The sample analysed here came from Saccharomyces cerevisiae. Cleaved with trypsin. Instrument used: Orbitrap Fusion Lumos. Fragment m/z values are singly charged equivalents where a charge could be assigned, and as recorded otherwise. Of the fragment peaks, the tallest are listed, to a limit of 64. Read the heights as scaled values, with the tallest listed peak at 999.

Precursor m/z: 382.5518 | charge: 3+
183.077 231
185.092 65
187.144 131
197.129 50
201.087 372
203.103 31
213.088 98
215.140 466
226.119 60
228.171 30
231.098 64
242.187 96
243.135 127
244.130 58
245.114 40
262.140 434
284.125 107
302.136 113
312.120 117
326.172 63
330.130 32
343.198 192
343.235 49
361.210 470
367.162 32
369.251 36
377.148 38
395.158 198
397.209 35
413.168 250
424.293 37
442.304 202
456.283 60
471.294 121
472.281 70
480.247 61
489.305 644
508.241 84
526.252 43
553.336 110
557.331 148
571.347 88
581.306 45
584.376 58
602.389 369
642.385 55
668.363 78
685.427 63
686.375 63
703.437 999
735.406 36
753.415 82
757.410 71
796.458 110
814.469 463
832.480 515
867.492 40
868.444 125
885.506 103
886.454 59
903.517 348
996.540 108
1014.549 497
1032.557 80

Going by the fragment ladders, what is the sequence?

Precursor record: m/z 382.5518 | charge 3+ | neutral mass 1144.634 Da.

y ladder (C-terminus first), start = water + proton (19.018):
y2 262.140: +243.122 = possibly D + K, or R + S
y3 361.210: +99.070 = V
y4 489.305: +128.095 = K
y5 602.389: +113.084 = L/I
y6 703.437: +101.048 = T
y7 832.480: +129.043 = E
y8 903.517: +71.037 = A
y9 1032.557: +129.040 = E
Taking the last y ion from MH+ leaves 113.08 = L/I

So far the sequence reads LEAETLKV{243.122}, with masses in place of the unread parts. Read L as L or I.

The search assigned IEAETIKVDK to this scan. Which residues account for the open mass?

DK accounts for the 243.122 gap (calc. 243.122).
The whole peptide comes to 1144.634 Da, against 1144.634 measured.

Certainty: almost certain
Explained peaks: 703.437: y(6); 489.305: y(4); 832.480: y(7); 1014.549: y(9)-H2O; 361.210: y(3); 215.140: a(2); 814.469: y(7)-H2O; 262.140: y(2); 201.087: internal EA; 602.389: y(5); 903.517: y(8); 183.077: internal EA-H2O; 442.304: internal TIKV; 343.198: y(3)-H2O; 243.135: b(2); 471.294: y(4)-H2O; 312.120: internal EAE-H2O; 302.136: internal AET; 284.125: internal AET-H2O; 885.506: y(8)-H2O; 213.088: internal ET-H2O; 242.187: internal IK; 1032.557: y(9); 472.281: y(4)-NH3; 231.098: internal ET; 685.427: y(6)-H2O; 456.283: internal IKVD; 244.130: y(2)-H2O; 584.376: y(5)-H2O; 343.235: internal TIK; 526.252: b(5)-H2O; 867.492: b(8)-NH3; 245.114: y(2)-NH3; 330.130: internal EAE; 203.103: internal ET-CO; 228.171: internal KV